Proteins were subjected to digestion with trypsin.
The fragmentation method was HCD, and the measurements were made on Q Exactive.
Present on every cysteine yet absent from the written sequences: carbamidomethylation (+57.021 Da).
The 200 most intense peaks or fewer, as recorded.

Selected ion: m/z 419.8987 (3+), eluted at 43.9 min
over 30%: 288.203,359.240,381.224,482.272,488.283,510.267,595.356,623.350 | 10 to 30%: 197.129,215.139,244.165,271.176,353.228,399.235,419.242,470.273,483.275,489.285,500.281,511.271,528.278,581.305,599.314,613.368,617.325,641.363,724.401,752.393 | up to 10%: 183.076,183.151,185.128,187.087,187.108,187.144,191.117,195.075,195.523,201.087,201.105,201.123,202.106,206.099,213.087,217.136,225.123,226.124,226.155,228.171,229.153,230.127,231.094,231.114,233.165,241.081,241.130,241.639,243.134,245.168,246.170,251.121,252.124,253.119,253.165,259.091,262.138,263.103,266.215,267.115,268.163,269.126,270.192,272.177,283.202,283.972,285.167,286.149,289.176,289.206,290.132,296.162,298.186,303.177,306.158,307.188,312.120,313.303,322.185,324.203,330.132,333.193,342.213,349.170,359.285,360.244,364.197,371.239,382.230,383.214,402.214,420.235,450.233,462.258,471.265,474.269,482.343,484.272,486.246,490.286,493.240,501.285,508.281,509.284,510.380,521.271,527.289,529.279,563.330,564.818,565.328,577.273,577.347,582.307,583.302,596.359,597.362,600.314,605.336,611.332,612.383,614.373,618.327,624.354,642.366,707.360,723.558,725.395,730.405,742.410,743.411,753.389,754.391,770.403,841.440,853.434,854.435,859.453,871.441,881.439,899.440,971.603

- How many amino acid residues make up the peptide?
  The peptide has 10 residues.

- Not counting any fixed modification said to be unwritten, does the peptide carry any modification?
  No modification to report.

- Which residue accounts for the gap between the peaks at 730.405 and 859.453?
  Delta = 129.048; match: glutamate (E) (residue mass 129.043).

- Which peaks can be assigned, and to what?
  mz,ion
183.076,EA-H2O internal
185.128,AL internal
191.117,b3-H2O^2
201.087,EA internal
215.139,a2
225.123,b2-H2O
226.124,b2-H2O isotope
241.081,EE-H2O internal
243.134,b2
259.091,EE internal
270.192,y2-H2O
271.176,y2-NH3
272.177,y2-NH3 isotope
286.149,RE internal
288.203,y2
289.206,y2 isotope
312.120,EEA-H2O internal
330.132,EEA internal
342.213,y3-NH3
359.240,y3
360.244,y3 isotope
371.239,a3
381.224,b3-H2O
382.230,b3-H2O isotope
399.235,b3
450.233,b7^2
470.273,y4-H2O
488.283,y4
489.285,y4 isotope
490.286,y4 2nd isotope
500.281,a4
501.285,a4 isotope
508.281,y8^2
510.267,b4-H2O
511.271,b4-H2O isotope
528.278,b4
529.279,b4 isotope
564.818,y9^2
599.314,y5-H2O
600.314,y5-H2O isotope
613.368,a5
614.373,a5 isotope
617.325,y5
618.327,y5 isotope
623.350,b5-H2O
624.354,b5-H2O isotope
641.363,b5
642.366,b5 isotope
730.405,y6
742.410,a6
743.411,a6 isotope
752.393,b6-H2O
770.403,b6
841.440,y7-H2O
859.453,y7
881.439,b7-H2O
899.440,b7

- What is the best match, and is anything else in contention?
  ELRELEEALR
Chance of being right: 99%
Next best: none found